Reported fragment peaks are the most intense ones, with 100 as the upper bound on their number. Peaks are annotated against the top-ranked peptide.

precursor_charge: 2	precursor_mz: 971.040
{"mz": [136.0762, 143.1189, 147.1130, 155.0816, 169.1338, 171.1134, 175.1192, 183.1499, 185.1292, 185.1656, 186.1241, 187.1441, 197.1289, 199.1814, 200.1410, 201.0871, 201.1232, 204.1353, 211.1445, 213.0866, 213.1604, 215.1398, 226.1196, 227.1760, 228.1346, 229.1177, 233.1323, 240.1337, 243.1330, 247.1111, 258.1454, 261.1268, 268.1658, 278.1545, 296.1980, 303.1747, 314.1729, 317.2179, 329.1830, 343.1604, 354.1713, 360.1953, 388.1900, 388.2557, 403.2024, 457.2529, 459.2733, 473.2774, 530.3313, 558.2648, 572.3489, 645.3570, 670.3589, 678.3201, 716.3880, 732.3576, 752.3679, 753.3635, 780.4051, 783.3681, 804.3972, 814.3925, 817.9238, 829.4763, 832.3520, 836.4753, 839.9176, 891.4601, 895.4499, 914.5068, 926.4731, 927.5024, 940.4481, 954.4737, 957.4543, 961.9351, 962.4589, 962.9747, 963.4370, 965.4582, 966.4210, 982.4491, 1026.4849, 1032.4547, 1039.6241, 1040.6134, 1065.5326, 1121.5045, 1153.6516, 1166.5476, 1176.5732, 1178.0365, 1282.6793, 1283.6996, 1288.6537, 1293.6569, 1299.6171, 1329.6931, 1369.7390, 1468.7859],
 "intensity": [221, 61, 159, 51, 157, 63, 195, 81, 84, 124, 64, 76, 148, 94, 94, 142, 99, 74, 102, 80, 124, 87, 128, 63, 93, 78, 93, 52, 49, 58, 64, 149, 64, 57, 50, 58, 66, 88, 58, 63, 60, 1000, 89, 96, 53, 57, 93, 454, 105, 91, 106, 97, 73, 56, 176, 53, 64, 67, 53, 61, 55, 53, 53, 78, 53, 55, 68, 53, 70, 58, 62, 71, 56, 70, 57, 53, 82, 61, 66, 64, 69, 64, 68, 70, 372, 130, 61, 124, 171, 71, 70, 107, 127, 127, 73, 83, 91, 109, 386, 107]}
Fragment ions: y1 = 147.1130 | y2 = 204.1353 | y3 = 317.2179 | y4 = 388.2557 | y6 = 530.3313 | y7 = 645.3570 | y8 = 716.3880 | y9 = 829.4763 | y11 = 1039.6241 | y12 = 1153.6516 | y13 = 1282.6793 | y14 = 1369.7390 | y15 = 1468.7859 | y18 2+ = 914.5068 | b2 = 213.1604 | b3 = 360.1953 | b4 = 473.2774 | b5 = 572.3489 | y2-H2O = 186.1241 | b3-CH4SO = 296.1980 | a2 = 185.1656
Candidates, best first: {"IVM(+15.99)LVSENPLLADAAALGK": 0.99}
Matched intensity: 39%
Protein: Ankyrin repeat and MYND domain-containing protein 2 (Ankmy2, Q3TPE9)
Protein positions: 178-196
Organism: Mus musculus
Observed mass: 1940.065 Da
Residues whose order the peaks leave open: P9-L10

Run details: The biological material was derived from Mus musculus. The sample: strain: C57BL/6; material: jejunum enterocytes. Proteins were subjected to digestion with trypsin. Fragmentation technique: HCD.